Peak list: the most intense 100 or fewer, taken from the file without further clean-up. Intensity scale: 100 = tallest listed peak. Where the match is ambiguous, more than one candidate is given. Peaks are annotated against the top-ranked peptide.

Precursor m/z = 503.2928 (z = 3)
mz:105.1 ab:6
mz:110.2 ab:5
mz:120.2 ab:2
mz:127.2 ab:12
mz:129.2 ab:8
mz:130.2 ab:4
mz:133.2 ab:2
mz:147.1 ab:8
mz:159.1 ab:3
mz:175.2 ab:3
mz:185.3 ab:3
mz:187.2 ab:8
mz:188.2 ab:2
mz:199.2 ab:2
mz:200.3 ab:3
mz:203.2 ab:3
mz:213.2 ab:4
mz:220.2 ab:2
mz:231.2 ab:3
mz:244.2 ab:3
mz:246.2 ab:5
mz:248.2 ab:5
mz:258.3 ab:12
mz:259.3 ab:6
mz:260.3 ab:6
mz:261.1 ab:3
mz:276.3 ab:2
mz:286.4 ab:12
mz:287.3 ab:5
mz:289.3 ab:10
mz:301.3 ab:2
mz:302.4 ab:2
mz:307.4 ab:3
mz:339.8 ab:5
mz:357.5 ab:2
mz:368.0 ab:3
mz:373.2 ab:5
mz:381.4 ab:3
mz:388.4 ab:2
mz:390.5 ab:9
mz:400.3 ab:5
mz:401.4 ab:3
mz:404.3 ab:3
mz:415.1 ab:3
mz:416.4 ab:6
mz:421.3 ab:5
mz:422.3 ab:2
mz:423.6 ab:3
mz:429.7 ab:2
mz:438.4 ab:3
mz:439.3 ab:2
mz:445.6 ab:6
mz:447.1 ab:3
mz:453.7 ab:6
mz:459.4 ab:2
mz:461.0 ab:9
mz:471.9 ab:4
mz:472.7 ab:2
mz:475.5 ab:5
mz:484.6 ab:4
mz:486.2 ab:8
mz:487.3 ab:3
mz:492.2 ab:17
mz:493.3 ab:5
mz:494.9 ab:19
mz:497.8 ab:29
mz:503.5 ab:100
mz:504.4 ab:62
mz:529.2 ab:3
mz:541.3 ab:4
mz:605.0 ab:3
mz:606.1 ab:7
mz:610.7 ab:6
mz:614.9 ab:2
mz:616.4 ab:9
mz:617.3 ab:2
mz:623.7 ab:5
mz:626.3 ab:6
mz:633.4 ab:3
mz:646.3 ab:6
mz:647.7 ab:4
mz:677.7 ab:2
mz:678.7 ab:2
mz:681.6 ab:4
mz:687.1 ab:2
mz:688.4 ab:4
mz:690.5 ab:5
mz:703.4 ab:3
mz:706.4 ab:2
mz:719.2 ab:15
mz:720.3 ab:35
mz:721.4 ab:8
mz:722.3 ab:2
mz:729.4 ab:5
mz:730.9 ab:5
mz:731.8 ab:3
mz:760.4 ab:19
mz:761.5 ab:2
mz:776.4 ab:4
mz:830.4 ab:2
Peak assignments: 175.2 y1+, 289.3 y2+, 404.3 y3+, 616.4 y5+, 729.4 y6+, 484.6 y8++, 626.3 y11++, 690.5 y12++, 258.3 b2+, 678.7 b6+, 339.8 b6++, 390.5 b7++, 447.1 b8++, 610.7 b11++, 497.8 parent-H2O+++, 110.2 immonium H, 617.3 y5+ isotope
Candidates, best first:
- KEGIIHTLIVDNR | 0.95
Formula: C66H114N20O20
Theoretical neutral mass: 1506.8518 Da
Precursor mass error: +3.1 ppm
Intensity explained: 17%
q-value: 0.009
Neutral mass: 1506.857 Da
Residues the ladder does not order: G3-I5, I9-V10

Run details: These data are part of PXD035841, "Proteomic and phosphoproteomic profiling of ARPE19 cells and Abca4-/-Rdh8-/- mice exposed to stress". The study's record names Homo sapiens and Mus musculus. Conditions of this sample: genotype: Abca4-/-Rdh8-/- double knockout; material: retina. The proteins were cleaved with trypsin. Measured on Orbitrap Fusion Lumos (HCD). Fragments were measured at unit resolution, so match them within 0.5 m/z.